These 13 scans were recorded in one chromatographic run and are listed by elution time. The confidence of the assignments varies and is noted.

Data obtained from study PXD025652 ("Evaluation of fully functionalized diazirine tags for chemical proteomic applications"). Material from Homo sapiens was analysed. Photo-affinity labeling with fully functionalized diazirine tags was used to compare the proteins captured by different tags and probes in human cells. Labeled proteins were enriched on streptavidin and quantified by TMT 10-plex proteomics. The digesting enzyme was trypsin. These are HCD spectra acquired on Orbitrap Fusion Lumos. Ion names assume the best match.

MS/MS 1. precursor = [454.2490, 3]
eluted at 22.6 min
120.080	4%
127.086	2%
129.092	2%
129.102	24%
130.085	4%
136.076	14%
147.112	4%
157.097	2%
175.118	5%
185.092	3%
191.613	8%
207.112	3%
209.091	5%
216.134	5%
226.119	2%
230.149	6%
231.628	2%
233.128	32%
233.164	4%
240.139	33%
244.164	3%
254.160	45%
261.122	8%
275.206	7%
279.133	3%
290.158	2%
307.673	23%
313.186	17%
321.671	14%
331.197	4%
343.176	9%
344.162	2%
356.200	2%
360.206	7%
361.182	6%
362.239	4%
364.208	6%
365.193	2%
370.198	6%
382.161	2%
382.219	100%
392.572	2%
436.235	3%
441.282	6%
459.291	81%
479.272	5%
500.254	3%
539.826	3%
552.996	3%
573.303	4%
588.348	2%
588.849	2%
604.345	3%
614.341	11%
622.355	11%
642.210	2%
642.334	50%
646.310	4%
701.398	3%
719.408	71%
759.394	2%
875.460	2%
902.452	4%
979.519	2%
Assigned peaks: {"y1": 147.112, "y2": 275.206, "y3": 362.239, "y4": 459.291, "y4²⁺": 230.149, "y5": 622.355, "y6": 719.408, "y6²⁺": 360.206, "y8": 979.519, "b2": 254.160, "b3": 382.219, "b3²⁺": 191.613, "b4": 479.272, "b4²⁺": 240.139, "b5": 642.334, "b5²⁺": 321.671, "b6²⁺": 370.198, "b7": 902.452, "b8²⁺": 500.254, "y1-H2O": 129.102, "y1-NH3": 130.085, "y4-H2O": 441.282, "y5-H2O": 604.345, "y6-H2O": 701.398, "b3-H2O": 364.208, "b3-NH3": 365.193, "b4-NH3²⁺": 231.628, "a5": 614.341, "int(PS-CO)": 157.097, "int(PS)": 185.092, "int(SK)": 216.134, "int(PQ)": 226.119, "int(PY-CO)": 233.128, "int(PY)": 261.122, "int(PSK)": 313.186, "int(PYPSK)": 573.303, "Y immonium": 136.076}
Ranked matches:
#1 RPQPYPYPSKK	99%
Explained intensity: 85%; Bonds covered: 9 of 10; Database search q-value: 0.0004; Protein: Thioredoxin-related transmembrane protein 1 (TMX1, Q9H3N1); Organism: Homo sapiens; Neutral mass: 1359.725 Da; Residues whose order the peaks leave open: R1-P2

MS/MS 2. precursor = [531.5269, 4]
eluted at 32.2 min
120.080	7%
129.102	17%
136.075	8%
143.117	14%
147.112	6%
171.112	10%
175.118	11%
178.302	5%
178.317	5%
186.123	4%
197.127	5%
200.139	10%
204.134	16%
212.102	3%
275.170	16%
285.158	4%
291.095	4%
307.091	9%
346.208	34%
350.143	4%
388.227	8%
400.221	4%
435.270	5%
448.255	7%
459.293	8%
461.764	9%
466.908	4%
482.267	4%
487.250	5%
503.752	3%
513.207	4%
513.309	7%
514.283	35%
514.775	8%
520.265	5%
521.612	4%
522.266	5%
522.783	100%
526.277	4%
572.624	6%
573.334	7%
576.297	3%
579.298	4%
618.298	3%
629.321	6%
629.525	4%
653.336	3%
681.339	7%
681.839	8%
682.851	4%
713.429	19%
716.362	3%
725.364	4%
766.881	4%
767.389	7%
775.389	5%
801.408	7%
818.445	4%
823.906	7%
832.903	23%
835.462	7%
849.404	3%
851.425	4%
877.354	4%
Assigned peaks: {"y1": 147.112, "y2": 204.134, "y3": 275.170, "y4": 346.208, "y5": 459.293, "y6": 573.334, "y9": 818.445, "b2": 171.112, "b3": 285.158, "b11²⁺": 653.336, "b13²⁺": 725.364, "b15²⁺": 832.903, "y1-H2O": 129.102, "y2-H2O": 186.123, "y9-NH3": 801.408, "b13-H2O²⁺": 716.362, "b14-H2O²⁺": 766.881, "b15-H2O²⁺": 823.906, "a2": 143.117, "int(TNIA)": 400.221, "F immonium": 120.080, "b14-H2O²⁺ 13C": 767.389}
Ranked matches:
#1 AVNQDKKNM(+15.99)LFSGTNIAAGK	99%
Explained intensity: 36%; Bonds covered: 10 of 19; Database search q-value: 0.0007; Neutral mass: 2122.078 Da; Residues whose order the peaks leave open: A1-V2, Q4-F11, S12-G13

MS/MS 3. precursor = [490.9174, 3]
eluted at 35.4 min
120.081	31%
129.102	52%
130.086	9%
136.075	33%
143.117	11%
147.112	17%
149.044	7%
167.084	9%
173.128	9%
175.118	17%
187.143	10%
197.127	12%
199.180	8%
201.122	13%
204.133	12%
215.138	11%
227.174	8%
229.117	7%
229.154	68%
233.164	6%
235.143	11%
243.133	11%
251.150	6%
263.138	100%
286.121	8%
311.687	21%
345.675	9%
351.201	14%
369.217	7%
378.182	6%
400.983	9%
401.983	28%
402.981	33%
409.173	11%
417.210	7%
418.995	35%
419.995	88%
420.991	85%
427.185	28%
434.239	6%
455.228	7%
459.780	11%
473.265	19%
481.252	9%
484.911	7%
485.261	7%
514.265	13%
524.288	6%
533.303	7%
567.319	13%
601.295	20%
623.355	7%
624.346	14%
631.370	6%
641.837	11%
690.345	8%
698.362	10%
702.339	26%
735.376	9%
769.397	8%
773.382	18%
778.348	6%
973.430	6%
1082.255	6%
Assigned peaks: {"y1": 147.112, "y2": 204.133, "y3": 351.201, "y4": 514.265, "y5": 601.295, "y6": 702.339, "y7": 773.382, "b5": 567.319, "b6": 698.362, "b7": 769.397, "y1-H2O": 129.102, "y1-NH3": 130.086, "y9-H2O": 973.430, "precursor-H2O³⁺": 484.911, "F immonium": 120.081, "Y immonium": 136.075}
Ranked matches:
#1 KHLTSMATSYFGK	99%
Explained intensity: 26%; Bonds covered: 8 of 12; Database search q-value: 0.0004; Neutral mass: 1469.730 Da; Residues whose order the peaks leave open: K1-S5

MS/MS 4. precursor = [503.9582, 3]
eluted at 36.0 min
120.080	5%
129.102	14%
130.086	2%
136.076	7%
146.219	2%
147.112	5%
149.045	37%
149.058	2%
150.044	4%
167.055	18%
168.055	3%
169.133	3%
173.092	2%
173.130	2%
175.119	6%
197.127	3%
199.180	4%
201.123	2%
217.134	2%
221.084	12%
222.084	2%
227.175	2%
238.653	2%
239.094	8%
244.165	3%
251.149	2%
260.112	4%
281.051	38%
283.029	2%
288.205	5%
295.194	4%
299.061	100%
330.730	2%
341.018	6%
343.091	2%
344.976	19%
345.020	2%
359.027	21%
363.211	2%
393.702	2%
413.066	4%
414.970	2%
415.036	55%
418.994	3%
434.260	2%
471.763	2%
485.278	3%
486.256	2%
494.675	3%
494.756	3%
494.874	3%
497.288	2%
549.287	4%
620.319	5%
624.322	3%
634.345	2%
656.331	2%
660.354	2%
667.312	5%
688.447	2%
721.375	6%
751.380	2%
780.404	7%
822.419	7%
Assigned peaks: {"y1": 147.112, "y4": 434.260, "y5": 549.287, "y6": 620.319, "y7": 721.375, "y8": 822.419, "b5²⁺": 295.194, "b6": 688.447, "y1-H2O": 129.102, "y1-NH3": 130.086}
Ranked matches:
#1 KHLLPVTTADLSSK	90%
Explained intensity: 10%; Bonds covered: 7 of 13; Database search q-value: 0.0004; Protein: Solute carrier family 35 member E1 (SLC35E1, Q96K37); Organism: Homo sapiens; Neutral mass: 1508.853 Da; Residues whose order the peaks leave open: K1-P5, L11-S13

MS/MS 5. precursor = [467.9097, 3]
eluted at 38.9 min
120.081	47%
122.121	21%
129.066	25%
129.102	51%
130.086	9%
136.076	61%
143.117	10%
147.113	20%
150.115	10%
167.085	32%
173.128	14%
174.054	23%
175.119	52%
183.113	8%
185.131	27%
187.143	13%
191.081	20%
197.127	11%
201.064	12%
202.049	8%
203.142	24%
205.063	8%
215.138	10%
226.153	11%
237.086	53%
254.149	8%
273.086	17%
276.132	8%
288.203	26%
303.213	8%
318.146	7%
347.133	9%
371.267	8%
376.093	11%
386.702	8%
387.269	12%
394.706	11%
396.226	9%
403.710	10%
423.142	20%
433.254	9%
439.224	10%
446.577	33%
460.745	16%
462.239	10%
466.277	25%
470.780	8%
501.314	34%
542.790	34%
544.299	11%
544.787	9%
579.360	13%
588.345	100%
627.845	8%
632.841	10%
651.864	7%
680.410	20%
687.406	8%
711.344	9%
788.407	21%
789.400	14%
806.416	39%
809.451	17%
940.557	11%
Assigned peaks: {"y1": 175.119, "y2": 303.213, "y3": 466.277, "y4": 579.360, "y5": 680.410, "y6": 809.451, "y8²⁺": 542.790, "y10²⁺": 627.845, "b2": 205.063, "b3": 318.146, "y6-H2O²⁺": 396.226, "y7-NH3²⁺": 460.745, "b3-CH4SO": 254.149, "precursor-CH4SO³⁺": 446.577, "precursor-NH3³⁺": 462.239, "F immonium": 120.081, "Y immonium": 136.076}
Ranked matches:
#1 M(+15.99)GIFQETLYKR	99%
Explained intensity: 31%; Bonds covered: 9 of 10; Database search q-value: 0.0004; Protein: Nucleotide sugar transporter SLC35B4 (SLC35B4, Q969S0); Organism: Homo sapiens; Neutral mass: 1400.707 Da; Residues whose order the peaks leave open: F4-Q5

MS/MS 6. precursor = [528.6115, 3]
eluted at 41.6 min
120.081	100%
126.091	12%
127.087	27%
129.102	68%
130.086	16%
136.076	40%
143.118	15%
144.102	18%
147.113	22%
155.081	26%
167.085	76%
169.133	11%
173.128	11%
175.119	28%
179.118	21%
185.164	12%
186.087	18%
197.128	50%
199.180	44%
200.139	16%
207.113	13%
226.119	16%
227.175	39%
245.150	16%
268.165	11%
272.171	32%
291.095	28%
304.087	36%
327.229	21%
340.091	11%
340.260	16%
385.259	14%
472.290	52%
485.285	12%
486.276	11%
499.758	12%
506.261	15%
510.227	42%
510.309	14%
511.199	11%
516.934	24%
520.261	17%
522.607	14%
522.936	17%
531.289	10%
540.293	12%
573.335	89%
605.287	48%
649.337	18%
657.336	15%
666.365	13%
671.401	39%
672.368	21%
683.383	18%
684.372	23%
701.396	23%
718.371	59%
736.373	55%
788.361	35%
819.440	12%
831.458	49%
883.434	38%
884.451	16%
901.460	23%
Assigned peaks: {"y1": 175.119, "y2": 272.171, "y3": 385.259, "y4": 472.290, "y5": 573.335, "y6": 701.396, "b4": 486.276, "b5": 649.337, "b6": 736.373, "b7": 883.434, "b8²⁺": 506.261, "y6-H2O": 683.383, "y6-NH3": 684.372, "b6-CH4SO": 672.368, "b6-H2O": 718.371, "b7-CH4SO": 819.440, "precursor-H2O³⁺": 522.607, "precursor-NH3³⁺": 522.936, "F immonium": 120.081, "Y immonium": 136.076}
Ranked matches:
#1 KPM(+15.99)LYSFQTSLPR	99%
Explained intensity: 39%; Bonds covered: 9 of 12; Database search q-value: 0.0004; Protein: Carnitine O-palmitoyltransferase 1, liver isoform (CPT1A, P50416); Organism: Homo sapiens; Neutral mass: 1582.813 Da; Residues whose order the peaks leave open: K1-L4

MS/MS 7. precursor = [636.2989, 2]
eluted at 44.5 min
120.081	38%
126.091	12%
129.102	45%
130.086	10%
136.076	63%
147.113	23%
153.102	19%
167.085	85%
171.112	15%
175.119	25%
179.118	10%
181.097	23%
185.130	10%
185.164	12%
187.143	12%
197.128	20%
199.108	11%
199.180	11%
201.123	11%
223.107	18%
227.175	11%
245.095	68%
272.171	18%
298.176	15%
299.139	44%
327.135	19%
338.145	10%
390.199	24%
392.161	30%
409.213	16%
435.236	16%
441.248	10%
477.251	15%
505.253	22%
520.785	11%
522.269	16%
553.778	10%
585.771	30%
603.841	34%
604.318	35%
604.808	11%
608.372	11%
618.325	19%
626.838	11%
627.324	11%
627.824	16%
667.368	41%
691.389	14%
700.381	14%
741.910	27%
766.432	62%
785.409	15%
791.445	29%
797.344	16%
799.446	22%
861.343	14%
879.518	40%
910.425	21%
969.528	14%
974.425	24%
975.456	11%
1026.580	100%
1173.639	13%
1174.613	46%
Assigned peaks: {"y1": 175.119, "y6": 861.343, "y7": 974.425, "b2": 199.108, "b3": 298.176, "y6-CH4SO": 797.344, "y7-CH4SO": 910.425, "b2-H2O": 181.097, "a2": 171.112, "F immonium": 120.081}
Ranked matches:
#1 TPVLM(+15.99)NFM(+15.99)MR	40%
#2 TPVLM(+15.99)NFMM(+15.99)R	35%
#3 TPVLMNFM(+15.99)M(+15.99)R	15%
These differ only in where the modification sits.
Protein: Growth hormone-inducible transmembrane protein (GHITM, Q9H3K2); Organism: Homo sapiens; Neutral mass: 1270.583 Da

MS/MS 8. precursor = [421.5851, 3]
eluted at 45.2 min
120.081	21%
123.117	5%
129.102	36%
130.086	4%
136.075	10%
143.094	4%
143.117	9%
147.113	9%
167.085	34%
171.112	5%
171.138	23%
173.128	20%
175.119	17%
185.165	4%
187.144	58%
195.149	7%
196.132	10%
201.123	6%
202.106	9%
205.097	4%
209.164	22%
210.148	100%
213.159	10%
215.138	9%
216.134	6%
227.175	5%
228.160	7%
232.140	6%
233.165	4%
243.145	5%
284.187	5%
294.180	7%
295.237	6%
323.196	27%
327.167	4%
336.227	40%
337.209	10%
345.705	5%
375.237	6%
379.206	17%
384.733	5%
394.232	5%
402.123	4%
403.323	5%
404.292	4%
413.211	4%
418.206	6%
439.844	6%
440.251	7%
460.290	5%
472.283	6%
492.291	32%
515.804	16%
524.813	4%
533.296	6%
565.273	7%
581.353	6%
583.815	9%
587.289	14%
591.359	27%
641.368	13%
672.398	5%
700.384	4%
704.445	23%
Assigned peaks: {"y1": 175.119, "y2": 232.140, "y3": 379.206, "y4": 492.291, "y5": 591.359, "y6": 704.445, "y8²⁺": 460.290, "y9²⁺": 524.813, "y10²⁺": 581.353, "b2": 215.138, "b6": 672.398, "y9-H2O²⁺": 515.804, "a2": 187.144, "F immonium": 120.081}
Ranked matches:
#1 TLESKLVLFGR	99%
Explained intensity: 30%; Bonds covered: 9 of 10; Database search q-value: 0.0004; Protein: Prenylated Rab acceptor protein 1 (RABAC1, Q9UI14); Organism: Homo sapiens; Neutral mass: 1261.733 Da; Residues whose order the peaks leave open: S4-K5

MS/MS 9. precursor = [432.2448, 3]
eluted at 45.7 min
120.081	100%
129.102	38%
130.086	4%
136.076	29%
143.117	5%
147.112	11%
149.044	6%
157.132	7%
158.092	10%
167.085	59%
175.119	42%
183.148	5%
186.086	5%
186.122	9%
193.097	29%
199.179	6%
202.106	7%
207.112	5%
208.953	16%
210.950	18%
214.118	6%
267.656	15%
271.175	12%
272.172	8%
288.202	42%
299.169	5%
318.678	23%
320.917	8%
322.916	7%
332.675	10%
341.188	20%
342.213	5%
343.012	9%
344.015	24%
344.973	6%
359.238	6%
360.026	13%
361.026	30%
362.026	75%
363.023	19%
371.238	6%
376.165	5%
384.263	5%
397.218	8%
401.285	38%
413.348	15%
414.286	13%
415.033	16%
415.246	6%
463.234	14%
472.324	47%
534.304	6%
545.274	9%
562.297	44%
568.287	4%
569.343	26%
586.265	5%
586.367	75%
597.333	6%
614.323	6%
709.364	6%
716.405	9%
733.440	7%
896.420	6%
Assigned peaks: {"y1": 175.119, "y2": 288.202, "y3": 401.285, "y4": 472.324, "y5": 586.367, "y6": 733.440, "b4": 463.234, "b5": 562.297, "b6": 709.364, "y1-NH3": 158.092, "y2-NH3": 271.175, "y3-NH3": 384.263, "y5-NH3": 569.343, "y6-NH3": 716.405, "b5-NH3": 545.274, "a2": 193.097, "a5": 534.304, "int(NA)": 186.086, "int(NV-CO)": 186.122, "int(NV)": 214.118, "int(NAL)": 299.169, "int(KNV)": 342.213, "F immonium": 120.081, "Y immonium": 136.076}
Ranked matches:
#1 GYKNVFNALIR	99%
Explained intensity: 51%; Bonds covered: 7 of 10; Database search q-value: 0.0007; Protein: Mitochondrial 2-oxoglutarate/malate carrier protein (SLC25A11, Q02978); Organism: Homo sapiens; Neutral mass: 1293.713 Da; Residues whose order the peaks leave open: G1-N4

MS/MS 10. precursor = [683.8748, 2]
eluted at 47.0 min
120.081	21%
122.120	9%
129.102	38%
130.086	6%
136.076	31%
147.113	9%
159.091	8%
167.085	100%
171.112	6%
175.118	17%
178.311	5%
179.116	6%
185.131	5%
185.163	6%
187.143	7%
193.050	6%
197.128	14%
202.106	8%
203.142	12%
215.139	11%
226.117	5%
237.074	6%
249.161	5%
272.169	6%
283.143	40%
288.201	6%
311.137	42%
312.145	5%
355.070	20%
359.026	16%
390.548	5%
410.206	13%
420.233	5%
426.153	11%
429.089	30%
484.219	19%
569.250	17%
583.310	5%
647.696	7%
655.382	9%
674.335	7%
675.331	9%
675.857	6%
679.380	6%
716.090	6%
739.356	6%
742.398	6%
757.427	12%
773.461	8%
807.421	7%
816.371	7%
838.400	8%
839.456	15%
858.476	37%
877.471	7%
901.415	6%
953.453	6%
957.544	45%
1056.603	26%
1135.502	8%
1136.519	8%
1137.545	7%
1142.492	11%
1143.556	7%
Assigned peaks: {"y1": 175.118, "y2": 288.201, "y6": 757.427, "y7": 858.476, "y8": 957.544, "y9": 1056.603, "b2": 311.137, "b3": 410.206, "b7": 838.400, "a2": 283.143, "F immonium": 120.081, "Y immonium": 136.076}
Ranked matches:
#1 YFVVTNNQLLR	99%
Explained intensity: 34%; Bonds covered: 7 of 10; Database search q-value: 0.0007; Protein: Protein mono-ADP-ribosyltransferase PARP16 (PARP16, Q8N5Y8); Organism: Homo sapiens; Neutral mass: 1365.735 Da; Residues whose order the peaks leave open: Y1-F2, Q8-L9

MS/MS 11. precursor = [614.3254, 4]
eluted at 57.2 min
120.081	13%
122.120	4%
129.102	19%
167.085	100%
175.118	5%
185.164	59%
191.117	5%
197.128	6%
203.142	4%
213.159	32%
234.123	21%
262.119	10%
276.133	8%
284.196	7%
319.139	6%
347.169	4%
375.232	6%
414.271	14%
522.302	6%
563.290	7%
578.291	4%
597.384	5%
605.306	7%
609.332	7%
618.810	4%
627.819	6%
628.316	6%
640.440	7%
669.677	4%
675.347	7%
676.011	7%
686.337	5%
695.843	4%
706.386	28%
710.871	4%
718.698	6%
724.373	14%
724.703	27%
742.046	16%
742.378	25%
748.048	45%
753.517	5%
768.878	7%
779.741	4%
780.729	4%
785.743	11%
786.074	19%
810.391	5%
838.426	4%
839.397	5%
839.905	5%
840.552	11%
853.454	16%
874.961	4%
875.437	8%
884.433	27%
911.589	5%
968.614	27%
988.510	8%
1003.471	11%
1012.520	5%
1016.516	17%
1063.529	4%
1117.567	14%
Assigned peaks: {"y1": 175.118, "y3": 375.232, "y4": 522.302, "y5": 609.332, "y6": 706.386, "y7": 853.454, "y8": 1016.516, "y9": 1117.567, "y10²⁺": 627.819, "y15²⁺": 884.433, "y18²⁺": 1012.520, "y18³⁺": 675.347, "y19³⁺": 724.373, "y20³⁺": 748.048, "y21³⁺": 785.743, "b2": 213.159, "b3": 284.196, "b16²⁺": 874.961, "y10-H2O²⁺": 618.810, "y15-H2O²⁺": 875.437, "b14-H2O²⁺": 710.871, "a2": 185.164, "int(AFG)": 276.133, "int(AFGA)": 347.169, "F immonium": 120.081, "y10²⁺ 13C": 628.316, "y19³⁺ 13C": 724.703, "y21³⁺ 13C": 786.074}
Ranked matches:
#1 VLAFGAKPDSTLHTYFPSFLSR	99%
Explained intensity: 51%; Bonds covered: 14 of 21; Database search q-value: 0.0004; Protein: Transmembrane protein 214 (TMEM214, Q6NUQ4); Organism: Homo sapiens; Neutral mass: 2453.272 Da; Residues whose order the peaks leave open: G5-K7, P8-L12, L20-S21

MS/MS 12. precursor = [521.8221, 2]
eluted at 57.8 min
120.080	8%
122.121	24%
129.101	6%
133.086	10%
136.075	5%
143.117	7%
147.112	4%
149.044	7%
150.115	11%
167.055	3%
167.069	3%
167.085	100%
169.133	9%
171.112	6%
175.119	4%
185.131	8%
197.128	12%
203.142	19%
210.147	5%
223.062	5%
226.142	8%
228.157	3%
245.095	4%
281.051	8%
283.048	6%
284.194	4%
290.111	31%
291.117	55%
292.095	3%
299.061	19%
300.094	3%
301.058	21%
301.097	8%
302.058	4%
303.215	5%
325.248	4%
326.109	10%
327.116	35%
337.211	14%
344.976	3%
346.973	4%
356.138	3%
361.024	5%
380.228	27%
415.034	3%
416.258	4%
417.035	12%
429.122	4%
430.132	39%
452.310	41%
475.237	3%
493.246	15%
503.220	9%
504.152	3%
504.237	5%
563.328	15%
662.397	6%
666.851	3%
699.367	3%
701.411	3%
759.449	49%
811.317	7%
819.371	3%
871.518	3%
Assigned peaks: {"y1": 175.119, "y4": 416.258, "y5": 563.328, "y6": 662.397, "y7": 759.449, "y7²⁺": 380.228, "b2": 171.112, "b3": 284.194, "a2": 143.117, "F immonium": 120.080}
Ranked matches:
#1 GLIPVFALGR	85%
Explained intensity: 17%; Bonds covered: 6 of 9; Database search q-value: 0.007; Protein: Cleavage and polyadenylation specificity factor subunit 3 (CPSF3, Q9UKF6); Organism: Homo sapiens; Neutral mass: 1041.630 Da; Residues whose order the peaks leave open: G1-L2, A7-G9

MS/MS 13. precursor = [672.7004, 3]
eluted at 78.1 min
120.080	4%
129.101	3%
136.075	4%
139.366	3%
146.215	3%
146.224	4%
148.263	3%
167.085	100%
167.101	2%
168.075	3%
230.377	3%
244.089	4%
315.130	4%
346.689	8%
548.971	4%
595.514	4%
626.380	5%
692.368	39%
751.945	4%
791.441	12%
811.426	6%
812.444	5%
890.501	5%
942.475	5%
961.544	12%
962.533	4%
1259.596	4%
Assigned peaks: {"y6": 692.368, "y6²⁺": 346.689, "y7": 791.441, "y8": 890.501, "y9": 961.544, "b3": 244.089, "b4": 315.130, "b10": 811.426, "b11": 942.475, "Y immonium": 136.075}
Ranked matches:
#1 DAGAGLLAAAMIAVVPGYISR	90%
Explained intensity: 38%; Bonds covered: 8 of 20; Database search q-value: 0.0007; Protein: Dolichyl-diphosphooligosaccharide--protein glycosyltransferase subunit STT3A (STT3A, P46977); Organism: Homo sapiens; Neutral mass: 2015.079 Da; Residues whose order the peaks leave open: D1-G3, G5-A10, P16-R21